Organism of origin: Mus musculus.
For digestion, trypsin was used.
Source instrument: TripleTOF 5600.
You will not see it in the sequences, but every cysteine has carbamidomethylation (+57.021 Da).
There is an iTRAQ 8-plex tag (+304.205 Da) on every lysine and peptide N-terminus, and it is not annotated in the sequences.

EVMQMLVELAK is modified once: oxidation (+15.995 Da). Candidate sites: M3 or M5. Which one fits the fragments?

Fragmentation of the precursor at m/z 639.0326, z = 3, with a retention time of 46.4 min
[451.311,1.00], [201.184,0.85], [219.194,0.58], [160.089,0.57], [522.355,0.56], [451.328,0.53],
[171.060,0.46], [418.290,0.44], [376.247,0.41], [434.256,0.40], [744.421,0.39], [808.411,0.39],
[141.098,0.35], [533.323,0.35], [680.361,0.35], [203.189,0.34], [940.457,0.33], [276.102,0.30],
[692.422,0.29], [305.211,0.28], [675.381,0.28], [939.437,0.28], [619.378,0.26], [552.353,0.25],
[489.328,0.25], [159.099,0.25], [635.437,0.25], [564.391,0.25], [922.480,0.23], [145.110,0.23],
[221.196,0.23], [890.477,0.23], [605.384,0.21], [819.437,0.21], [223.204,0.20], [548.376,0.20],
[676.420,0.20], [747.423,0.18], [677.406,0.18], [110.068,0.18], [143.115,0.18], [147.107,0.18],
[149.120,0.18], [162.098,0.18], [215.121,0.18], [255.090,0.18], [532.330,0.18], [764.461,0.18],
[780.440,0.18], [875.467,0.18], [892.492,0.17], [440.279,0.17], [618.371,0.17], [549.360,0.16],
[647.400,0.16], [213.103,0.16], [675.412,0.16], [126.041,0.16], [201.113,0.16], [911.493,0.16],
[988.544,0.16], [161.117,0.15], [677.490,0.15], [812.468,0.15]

The ions y8++ at 618.371, b3 at 680.361 and b4 at 808.411 fit M3 and not M5. The peptide is EVM[Oxidation]QMLVELAK, with the modification on M3.

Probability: 0.99
Ion assignments:
intact tag 305.21
b1 434.26
y1 451.31
y2 522.36
b2 533.32
y8++ 618.37
y3 635.44
b3 680.36
b4-CH4SO 744.42
b4 808.41
b6-CH4SO 988.54